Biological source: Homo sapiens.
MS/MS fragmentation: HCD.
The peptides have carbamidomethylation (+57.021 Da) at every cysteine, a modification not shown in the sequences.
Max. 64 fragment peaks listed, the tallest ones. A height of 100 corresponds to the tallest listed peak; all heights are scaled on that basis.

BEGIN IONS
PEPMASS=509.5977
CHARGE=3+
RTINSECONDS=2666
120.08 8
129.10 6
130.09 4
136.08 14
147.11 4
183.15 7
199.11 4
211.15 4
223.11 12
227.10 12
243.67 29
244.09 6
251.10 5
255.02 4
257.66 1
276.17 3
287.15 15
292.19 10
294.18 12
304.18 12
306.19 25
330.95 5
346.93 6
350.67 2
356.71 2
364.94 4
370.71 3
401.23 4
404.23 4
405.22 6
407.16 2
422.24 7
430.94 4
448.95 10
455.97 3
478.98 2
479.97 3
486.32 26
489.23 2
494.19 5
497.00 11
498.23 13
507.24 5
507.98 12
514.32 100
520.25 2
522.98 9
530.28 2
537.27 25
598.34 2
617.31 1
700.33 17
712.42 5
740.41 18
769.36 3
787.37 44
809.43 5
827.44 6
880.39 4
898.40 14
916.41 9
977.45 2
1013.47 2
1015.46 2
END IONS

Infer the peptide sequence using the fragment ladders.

Converting the precursor at m/z 509.5977 (3+) to neutral mass gives 1525.771 Da.

Beginning at water plus a proton (19.018), read the y ions from the C-terminus:
y1 147.11: +128.09 = K
y2 294.18: +147.07 = F
y3 422.24: +128.06 = Q
y4 537.27: +115.03 = D
y5 700.33: +163.06 = Y
y6 787.37: +87.04 = S
y7 916.41: +129.04 = E
y8 1013.47: +97.06 = P
Subtracting the last y ion from MH+: 513.31 = a stretch of undetermined residues

b ladder, read from the N-terminal end, beginning with a proton (1.007):
b2 304.18: +303.17 = possibly F + R (order not shown)
b3 401.23: +97.05 = P
b4 514.32: +113.09 = L/I
b6 740.41: +226.09 = possibly E + P (order not shown)
b7 827.44: +87.03 = S

Result: [gap 303.17]PLPESYDQFK, incomplete where a mass is shown. Leu and Ile weigh the same, so both are written L.

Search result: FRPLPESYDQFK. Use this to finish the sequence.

FR accounts for the 303.17 gap (calc. 303.170).
The whole peptide comes to 1525.757 Da, against 1525.771 measured.

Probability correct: 99%
Identified fragments: 120.08 is Imm-F, 129.10 is y1-H2O, 130.09 is y1-NH3, 136.08 is Imm-Y, 147.11 is y1, 183.15 is int PL-CO, 199.11 is int PE-CO, 211.15 is int PL, 223.11 is int SY-CO, 227.10 is int PE, 244.09 is int DQ, 251.10 is int SY, 257.66 is b4(2+), 276.17 is y2-H2O, 287.15 is b2-NH3, 294.18 is y2, 304.18 is b2, 306.19 is b5(2+), 350.67 is y5(2+), 370.71 is b6(2+), 401.23 is b3, 404.23 is y3-H2O, 405.22 is y3-NH3, 407.16 is int YDQ, 422.24 is y3, 486.32 is a4, 494.19 is int SYDQ, 498.23 is y8-H2O(2+), 507.24 is y8(2+), 514.32 is b4, 520.25 is y4-NH3, 537.27 is y4, 700.33 is y5, 712.42 is a6, 740.41 is b6, 769.36 is y6-H2O, 787.37 is y6, 809.43 is b7-H2O, 827.44 is b7, 898.40 is y7-H2O, 916.41 is y7, 1013.47 is y8